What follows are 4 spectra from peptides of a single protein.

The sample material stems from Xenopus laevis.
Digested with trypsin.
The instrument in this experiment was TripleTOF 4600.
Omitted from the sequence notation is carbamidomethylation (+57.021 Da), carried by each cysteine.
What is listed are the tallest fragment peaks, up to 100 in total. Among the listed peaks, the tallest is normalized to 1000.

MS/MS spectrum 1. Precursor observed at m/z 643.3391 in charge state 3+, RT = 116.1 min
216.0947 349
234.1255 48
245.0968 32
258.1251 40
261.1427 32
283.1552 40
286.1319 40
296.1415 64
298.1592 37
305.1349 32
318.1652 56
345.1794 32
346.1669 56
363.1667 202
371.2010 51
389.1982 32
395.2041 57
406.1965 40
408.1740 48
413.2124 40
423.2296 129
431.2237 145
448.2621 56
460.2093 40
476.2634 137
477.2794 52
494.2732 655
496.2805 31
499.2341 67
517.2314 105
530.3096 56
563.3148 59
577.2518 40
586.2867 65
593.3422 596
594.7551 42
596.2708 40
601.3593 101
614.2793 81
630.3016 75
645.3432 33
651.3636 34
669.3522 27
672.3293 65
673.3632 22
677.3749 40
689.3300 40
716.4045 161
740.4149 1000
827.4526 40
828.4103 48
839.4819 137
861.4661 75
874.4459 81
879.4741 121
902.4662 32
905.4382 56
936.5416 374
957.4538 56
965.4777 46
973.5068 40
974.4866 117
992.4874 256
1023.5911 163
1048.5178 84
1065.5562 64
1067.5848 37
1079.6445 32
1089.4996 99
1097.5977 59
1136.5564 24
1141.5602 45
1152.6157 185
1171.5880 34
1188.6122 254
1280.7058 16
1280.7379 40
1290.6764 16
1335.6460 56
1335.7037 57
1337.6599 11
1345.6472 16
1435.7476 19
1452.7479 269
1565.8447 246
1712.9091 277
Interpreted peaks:
  216.0947 b2
  345.1794 KES internal
  363.1667 b3
  423.2296 y3
  460.2093 DKES internal
  476.2634 y4-H2O
  494.2732 y4
  586.2867 b11-NH3²⁺
  593.3422 y5
  740.4149 y6
  839.4819 y7
  905.4382 b8
  936.5416 y8
  992.4874 b9
  1089.4996 b10
  1152.6157 y10
  1188.6122 b11
  1280.7058 y11
  1335.6460 b12
  1435.7476 y13-NH3
  1452.7479 y13
  1565.8447 y14
  1712.9091 y15
Putative peptide: TNFLGDKESPVFVATFR
Certainty: very strong

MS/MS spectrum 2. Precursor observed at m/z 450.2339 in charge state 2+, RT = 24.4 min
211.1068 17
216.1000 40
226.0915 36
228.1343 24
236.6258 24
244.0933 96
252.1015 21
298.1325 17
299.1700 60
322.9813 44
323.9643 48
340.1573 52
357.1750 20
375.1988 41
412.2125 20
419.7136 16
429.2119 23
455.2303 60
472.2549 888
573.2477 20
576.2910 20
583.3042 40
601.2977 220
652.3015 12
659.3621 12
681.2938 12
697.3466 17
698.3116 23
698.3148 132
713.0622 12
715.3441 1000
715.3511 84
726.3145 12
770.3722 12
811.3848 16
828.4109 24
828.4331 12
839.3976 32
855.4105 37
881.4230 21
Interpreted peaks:
  216.1000 NE-CO internal
  228.1343 LN internal
  236.6258 y4²⁺
  244.0933 NE internal
  299.1700 b3
  357.1750 LNE internal
  375.1988 y3
  455.2303 y4-NH3
  472.2549 y4
  601.2977 y5
  698.3116 y6-NH3
  715.3441 y6
  811.3848 y7-NH3
  828.4109 y7
Putative peptide: ALNEPAER
Certainty: very strong

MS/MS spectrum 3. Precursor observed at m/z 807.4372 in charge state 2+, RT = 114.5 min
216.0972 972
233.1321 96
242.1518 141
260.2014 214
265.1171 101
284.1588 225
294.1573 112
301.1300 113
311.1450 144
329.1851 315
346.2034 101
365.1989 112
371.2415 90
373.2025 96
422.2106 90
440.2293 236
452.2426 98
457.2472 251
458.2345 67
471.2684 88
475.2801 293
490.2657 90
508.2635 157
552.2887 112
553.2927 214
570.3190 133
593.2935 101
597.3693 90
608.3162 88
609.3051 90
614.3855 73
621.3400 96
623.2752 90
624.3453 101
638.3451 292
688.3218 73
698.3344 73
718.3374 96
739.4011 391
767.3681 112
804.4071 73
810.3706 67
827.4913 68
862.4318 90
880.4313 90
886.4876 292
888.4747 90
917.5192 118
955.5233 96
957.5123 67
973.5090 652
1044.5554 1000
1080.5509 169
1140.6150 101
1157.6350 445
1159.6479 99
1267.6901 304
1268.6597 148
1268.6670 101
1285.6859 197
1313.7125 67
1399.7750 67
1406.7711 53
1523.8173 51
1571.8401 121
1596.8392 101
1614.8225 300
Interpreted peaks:
  216.0972 b2
  242.1518 LQ internal
  260.2014 y2
  329.1851 b3
  457.2472 b4
  475.2801 y4
  553.2927 b5-NH3
  570.3190 b5
  621.3400 y5-NH3
  624.3453 b6-NH3
  638.3451 y5
  739.4011 y6
  886.4876 y7
  973.5090 y8
  1044.5554 y9
  1140.6150 y10-NH3
  1157.6350 y10
  1267.6901 y11-H2O
  1268.6597 y11-NH3
  1285.6859 y11
Putative peptide: TNLQLASFTYSQLK
Certainty: very strong

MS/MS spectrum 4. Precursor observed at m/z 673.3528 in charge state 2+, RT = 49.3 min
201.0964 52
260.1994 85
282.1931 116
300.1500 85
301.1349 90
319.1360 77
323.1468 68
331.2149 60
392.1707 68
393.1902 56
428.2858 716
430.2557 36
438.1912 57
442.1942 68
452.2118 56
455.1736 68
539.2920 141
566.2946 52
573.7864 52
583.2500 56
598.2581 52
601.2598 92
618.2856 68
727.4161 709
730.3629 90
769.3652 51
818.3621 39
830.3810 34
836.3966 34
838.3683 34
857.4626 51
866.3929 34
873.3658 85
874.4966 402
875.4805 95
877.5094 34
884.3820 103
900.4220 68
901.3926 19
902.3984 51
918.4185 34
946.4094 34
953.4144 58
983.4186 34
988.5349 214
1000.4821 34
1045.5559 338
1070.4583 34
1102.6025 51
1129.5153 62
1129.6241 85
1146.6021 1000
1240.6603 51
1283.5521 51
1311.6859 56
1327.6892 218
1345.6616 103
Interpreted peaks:
  260.1994 y2
  428.2858 y4
  727.4161 y7
  857.4626 y8-NH3
  874.4966 y8
  901.3926 b9-NH3
  918.4185 b9
  988.5349 y9
  1045.5559 y10
  1146.6021 y11
Putative peptide: AQTGNFGNQPALK
Certainty: very strong

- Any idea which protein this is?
  Vitellogenin-A1 (LOC108714181, A0A1L8GLM1).